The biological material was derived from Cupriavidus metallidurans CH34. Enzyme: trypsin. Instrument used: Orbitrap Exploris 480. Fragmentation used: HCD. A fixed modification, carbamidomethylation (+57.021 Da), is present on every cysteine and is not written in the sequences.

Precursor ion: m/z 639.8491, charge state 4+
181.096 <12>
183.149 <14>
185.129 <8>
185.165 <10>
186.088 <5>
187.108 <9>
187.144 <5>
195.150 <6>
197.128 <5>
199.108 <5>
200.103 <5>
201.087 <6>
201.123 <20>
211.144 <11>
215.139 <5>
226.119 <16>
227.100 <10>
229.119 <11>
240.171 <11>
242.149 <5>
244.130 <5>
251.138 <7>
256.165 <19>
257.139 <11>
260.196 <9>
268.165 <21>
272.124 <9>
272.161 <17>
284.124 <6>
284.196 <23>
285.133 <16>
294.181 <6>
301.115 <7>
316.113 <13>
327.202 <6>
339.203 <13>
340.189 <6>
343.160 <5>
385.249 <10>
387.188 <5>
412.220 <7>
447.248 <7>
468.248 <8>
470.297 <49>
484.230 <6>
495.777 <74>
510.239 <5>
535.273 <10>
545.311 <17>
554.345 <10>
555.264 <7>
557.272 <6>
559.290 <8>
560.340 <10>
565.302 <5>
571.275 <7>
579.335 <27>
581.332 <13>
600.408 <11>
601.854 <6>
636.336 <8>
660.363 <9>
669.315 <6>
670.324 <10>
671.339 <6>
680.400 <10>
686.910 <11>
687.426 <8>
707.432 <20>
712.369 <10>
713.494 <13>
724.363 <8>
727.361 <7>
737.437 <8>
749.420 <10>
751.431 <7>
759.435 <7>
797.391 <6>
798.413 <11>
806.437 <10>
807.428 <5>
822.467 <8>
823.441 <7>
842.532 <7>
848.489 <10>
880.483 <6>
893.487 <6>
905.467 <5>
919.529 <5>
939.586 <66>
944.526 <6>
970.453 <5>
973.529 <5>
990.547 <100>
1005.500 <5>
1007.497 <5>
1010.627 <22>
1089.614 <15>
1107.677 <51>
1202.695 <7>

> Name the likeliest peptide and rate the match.
AAIAEDVGAGDLTGLLVPADKPVHAR (almost certain, 99%)

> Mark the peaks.
579.335 is y5, 707.432 is y6, 822.467 is y7, 893.487 is y8, 447.248 is y8(2+), 990.547 is y9, 495.777 is y9(2+), 1089.614 is y10, 545.311 is y10(2+), 1202.695 is y11, 601.854 is y11(2+), 686.910 is y13(2+), 737.437 is y14(2+), 256.165 is b3, 327.202 is b4, 571.275 is b6, 727.361 is b8, 970.453 is b11, 973.529 is y9-17, 186.088 is int. GAG, 268.165 is int. VPA, 272.124 is int. DVG, 272.161 is int. LTG, 284.124 is int. PAD, 284.196 is int. GLL, 301.115 is int. GAGD, 316.113 is int. AED, 343.160 is int. DVGA, 387.188 is int. GDLT, 412.220 is int. PADK